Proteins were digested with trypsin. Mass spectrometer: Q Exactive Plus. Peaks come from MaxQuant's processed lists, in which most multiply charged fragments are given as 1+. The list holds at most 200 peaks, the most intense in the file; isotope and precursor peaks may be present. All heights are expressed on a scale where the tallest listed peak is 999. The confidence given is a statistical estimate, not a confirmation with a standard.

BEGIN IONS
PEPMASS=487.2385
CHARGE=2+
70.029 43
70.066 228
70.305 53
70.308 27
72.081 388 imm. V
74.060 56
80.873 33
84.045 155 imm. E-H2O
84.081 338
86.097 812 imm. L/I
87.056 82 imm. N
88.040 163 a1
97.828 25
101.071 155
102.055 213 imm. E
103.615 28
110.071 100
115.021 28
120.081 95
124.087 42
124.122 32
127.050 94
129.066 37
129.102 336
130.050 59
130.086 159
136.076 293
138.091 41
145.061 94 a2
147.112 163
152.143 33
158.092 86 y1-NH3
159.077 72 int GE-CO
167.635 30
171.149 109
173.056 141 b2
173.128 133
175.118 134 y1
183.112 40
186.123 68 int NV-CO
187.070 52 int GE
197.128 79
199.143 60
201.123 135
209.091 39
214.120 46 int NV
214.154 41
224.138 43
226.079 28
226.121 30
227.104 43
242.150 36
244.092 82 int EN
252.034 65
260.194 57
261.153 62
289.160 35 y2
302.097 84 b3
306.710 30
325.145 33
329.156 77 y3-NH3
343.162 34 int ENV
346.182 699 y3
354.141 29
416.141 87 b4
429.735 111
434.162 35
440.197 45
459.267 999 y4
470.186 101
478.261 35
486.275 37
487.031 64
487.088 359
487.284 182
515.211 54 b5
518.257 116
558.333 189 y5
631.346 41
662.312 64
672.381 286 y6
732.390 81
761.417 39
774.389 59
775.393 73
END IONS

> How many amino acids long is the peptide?
Number of residues: 9.

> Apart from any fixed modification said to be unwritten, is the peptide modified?
No modification to report.

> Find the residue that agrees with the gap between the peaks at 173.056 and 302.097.
The distance between the peaks is 129.041, which fits the residue mass of glutamate (E), 129.043.

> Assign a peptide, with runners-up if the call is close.
- DGENVIGNR, almost certain